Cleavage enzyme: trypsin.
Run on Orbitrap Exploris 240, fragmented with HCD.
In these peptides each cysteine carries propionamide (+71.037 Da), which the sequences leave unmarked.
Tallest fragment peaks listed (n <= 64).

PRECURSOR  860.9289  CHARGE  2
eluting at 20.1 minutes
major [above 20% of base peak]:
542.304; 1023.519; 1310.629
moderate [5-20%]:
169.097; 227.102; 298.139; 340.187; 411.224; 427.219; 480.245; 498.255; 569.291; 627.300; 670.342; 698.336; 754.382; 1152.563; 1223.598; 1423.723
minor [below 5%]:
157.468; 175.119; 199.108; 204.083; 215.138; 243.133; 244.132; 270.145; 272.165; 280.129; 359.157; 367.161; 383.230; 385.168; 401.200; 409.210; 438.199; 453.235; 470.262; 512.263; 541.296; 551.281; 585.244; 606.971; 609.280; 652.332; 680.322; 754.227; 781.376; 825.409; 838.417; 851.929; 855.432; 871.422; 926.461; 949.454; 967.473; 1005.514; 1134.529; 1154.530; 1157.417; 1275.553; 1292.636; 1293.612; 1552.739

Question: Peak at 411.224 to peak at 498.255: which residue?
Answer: Gap 87.031: serine (S), residue mass 87.032.

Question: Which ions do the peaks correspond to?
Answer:
mz,ion
1023.519,y11
542.304,y6
1310.629,y14
698.336,b7
298.139,b3
754.382,y8
1152.563,y12
1223.598,y13
340.187,PEL internal
227.102,PE internal
498.255,b5
411.224,b4
169.097,b2
670.342,a7
627.300,PELSAE internal
569.291,b6
480.245,b5-H2O
427.219,PELS internal
1423.723,y15
383.230,a4
855.432,y9
551.281,b6-H2O
680.322,b7-H2O
926.461,y10
967.473,b10
175.119,y1
541.296,a6
243.133,EL internal
470.262,a5
851.929,parent-H2O^2
512.263,y11^2
280.129,b3-H2O
401.200,ELSA internal
1005.514,y11-H2O
825.409,y17^2
215.138,EL-CO internal
1293.612,y14-NH3
270.145,a3
949.454,b10-H2O
199.108,TP internal
385.168,SAEP internal

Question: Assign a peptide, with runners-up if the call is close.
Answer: APELSAEPATPDPAAGAR, 99%

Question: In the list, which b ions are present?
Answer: b2, b3, b4, b5, b6, b7 and b10.

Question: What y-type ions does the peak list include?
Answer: y1, y6, y8, y9, y10, y11, y12, y13, y14, y15 and y17.

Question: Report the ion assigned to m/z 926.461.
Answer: The peak at m/z 926.461 is y10: the last 10 residues (ATPDPAAGAR), charge 1+.